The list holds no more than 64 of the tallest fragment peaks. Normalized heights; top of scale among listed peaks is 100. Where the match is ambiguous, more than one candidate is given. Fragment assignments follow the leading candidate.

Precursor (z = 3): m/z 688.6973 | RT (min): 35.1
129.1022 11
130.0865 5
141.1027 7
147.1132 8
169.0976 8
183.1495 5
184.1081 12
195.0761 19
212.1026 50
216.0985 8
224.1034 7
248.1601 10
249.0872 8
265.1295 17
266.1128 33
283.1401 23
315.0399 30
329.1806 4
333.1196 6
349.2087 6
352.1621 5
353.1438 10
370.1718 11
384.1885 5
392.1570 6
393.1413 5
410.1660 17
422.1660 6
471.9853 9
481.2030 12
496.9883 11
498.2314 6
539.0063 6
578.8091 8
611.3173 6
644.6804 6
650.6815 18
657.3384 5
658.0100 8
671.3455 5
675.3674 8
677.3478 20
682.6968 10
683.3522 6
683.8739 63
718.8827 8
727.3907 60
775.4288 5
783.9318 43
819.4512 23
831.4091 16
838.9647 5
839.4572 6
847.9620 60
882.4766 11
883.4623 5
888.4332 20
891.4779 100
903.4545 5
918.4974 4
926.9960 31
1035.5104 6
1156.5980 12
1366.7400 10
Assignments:
| m/z | ion |
|---|---|
| 129.1022 | y1-H2O |
| 130.0865 | y1-NH3 |
| 141.1027 | internal-PA-CO |
| 147.1132 | y1 |
| 169.0976 | internal-PA |
| 184.1081 | a2 |
| 195.0761 | b2-NH3 |
| 212.1026 | b2 |
| 216.0985 | internal-NT |
| 248.1601 | y2 |
| 265.1295 | b3-H2O |
| 266.1128 | b3-NH3 |
| 283.1401 | b3 |
| 329.1806 | internal-SGAL |
| 349.2087 | y3 |
| 352.1621 | b4-H2O |
| 353.1438 | b4-NH3 |
| 370.1718 | b4 |
| 384.1885 | internal-PASGA |
| 410.1660 | b5-NH3 |
| 481.2030 | b6-NH3 |
| 498.2314 | b6 |
| 578.8091 | y11++ |
| 611.3173 | b7 |
| 650.6815 | y20+++ |
| 675.3674 | y13-NH3++ |
| 682.6968 | p-H2O+++ |
| 683.8739 | y13++ |
| 718.8827 | y14-NH3++ |
| 727.3907 | y14++ |
| 783.9318 | y15++ |
| 819.4512 | y16++ |
| 838.9647 | y17-H2O++ |
| 847.9620 | y17++ |
| 882.4766 | y18-H2O++ |
| 891.4779 | y18++ |
| 903.4545 | y9 |
| 926.9960 | y19++ |
| 1156.5980 | y11 |
| 1366.7400 | y13 |
Rank 1: NPASGALSPLPRPNGTANTTK
Conf.: near certain
Modifications: none
Formula: C87H146N28O30
Error: -2.9 ppm
Explained intensity: 78%
Cleavages seen: 13 of 20
From protein: AMMECR1-like protein (AMMECR1L, Q6DCA0)
Organism: Homo sapiens
Neutral mass: 2063.070 Da
Stretches of unproven order: P9-L10, P11-R12, P13-N18

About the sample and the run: The sample originates from Homo sapiens. Acquired with HCD fragmentation.